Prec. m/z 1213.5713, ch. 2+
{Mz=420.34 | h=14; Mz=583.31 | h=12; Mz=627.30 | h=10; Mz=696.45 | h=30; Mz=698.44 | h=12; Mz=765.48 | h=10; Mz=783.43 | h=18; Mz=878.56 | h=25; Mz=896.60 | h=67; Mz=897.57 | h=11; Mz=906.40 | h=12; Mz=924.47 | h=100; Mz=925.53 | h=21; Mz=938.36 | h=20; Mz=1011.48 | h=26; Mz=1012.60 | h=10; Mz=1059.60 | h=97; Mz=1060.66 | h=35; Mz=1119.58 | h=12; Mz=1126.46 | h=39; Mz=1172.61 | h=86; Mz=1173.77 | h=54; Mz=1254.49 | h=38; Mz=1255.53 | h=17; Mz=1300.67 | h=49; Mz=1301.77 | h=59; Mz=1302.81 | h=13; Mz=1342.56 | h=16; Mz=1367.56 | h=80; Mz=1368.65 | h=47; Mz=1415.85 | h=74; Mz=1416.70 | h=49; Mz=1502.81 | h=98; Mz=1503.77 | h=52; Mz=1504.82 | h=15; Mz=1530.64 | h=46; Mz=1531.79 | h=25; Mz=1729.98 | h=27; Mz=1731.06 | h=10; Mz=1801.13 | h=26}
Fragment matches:
627.30 → y5
698.44 → y6
924.47 → y8
1011.48 → y9
1126.46 → y10
1254.49 → y11
1367.56 → y12
1530.64 → y13
420.34 → b1
583.31 → b2
696.45 → b3
783.43 → b4
896.60 → b5
1059.60 → b6
1172.61 → b7
1300.67 → b8
1415.85 → b9
1502.81 → b10
906.40 → y8-H2O
765.48 → b4-H2O
878.56 → b5-H2O
897.57 → b5 isotope
925.53 → y8 isotope
1012.60 → y9 isotope
1060.66 → b6 isotope
1173.77 → b7 isotope
1255.53 → y11 isotope
1368.65 → y12 isotope
1416.70 → b9 isotope
1503.77 → b10 isotope
1531.79 → y13 isotope
Best match: [iTRAQ8plex]-DYLSLYLQDSPEAC[Carbamidomethyl]DYGL 99%
Modifications: an iTRAQ 8-plex tag on the N-terminus and carbamidomethylation on C14 | Formula: C101[13C]7H160N23[15N]O37S | Theoretical neutral mass: 2425.1302 Da | Error: -0.9 ppm | Cleavages seen: 12 of 17 | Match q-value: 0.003 | Stretches of unproven order: P11-E12, C14-L18

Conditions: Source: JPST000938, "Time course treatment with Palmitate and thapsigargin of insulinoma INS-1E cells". Sample organism: Rattus rattus. Recorded for this sample: material: INS-1E insulinoma cells; strain: INS-1E. The proteins underwent trypsin digestion. Fragmentation by CID; spectra measured on LTQ Orbitrap Velos. Fragments were measured at unit resolution, so match them within 0.5 m/z.